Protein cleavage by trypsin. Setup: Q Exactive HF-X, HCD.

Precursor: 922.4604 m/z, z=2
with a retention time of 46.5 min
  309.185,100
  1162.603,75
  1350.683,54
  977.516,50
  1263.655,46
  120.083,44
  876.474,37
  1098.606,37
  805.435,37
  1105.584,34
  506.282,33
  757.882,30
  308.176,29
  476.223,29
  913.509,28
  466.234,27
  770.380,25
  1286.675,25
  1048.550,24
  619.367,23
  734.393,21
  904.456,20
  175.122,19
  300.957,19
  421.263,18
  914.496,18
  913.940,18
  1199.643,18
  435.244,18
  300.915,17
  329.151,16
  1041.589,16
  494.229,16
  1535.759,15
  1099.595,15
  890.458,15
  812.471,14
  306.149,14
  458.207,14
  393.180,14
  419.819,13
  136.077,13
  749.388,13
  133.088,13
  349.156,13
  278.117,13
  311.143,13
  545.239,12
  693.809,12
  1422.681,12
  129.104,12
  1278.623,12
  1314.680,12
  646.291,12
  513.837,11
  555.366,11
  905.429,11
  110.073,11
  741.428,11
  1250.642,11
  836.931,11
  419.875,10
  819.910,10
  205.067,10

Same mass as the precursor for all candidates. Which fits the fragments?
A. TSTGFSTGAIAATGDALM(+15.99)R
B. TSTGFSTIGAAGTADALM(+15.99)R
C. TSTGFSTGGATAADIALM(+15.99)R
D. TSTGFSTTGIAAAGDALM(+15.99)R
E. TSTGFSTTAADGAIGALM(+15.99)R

Option: C; peptide: TSTGFSTGGATAADIALM(+15.99)R.

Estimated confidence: very high, 99%
Peaks accounted for:
m/z 1162.603: y12
m/z 1350.683: y14
m/z 977.516: y9
m/z 1263.655: y13
m/z 120.083: immonium F
m/z 876.474: y8
m/z 1098.606: y12-CH4SO
m/z 805.435: y7
m/z 1105.584: y11
m/z 506.282: y4
m/z 476.223: b5-H2O
m/z 466.234: a5
m/z 1048.550: y10
m/z 619.367: y5
m/z 734.393: y6
m/z 175.122: y1
m/z 913.940: parent-NH3++
m/z 435.244: y3
m/z 329.151: b4-H2O
m/z 1041.589: y11-CH4SO
m/z 494.229: b5
m/z 890.458: parent-CH4SO++
m/z 812.471: y8-CH4SO
m/z 306.149: internal TGF
m/z 393.180: internal STGF
m/z 749.388: y15++
m/z 555.366: y5-CH4SO
m/z 819.910: y17-NH3++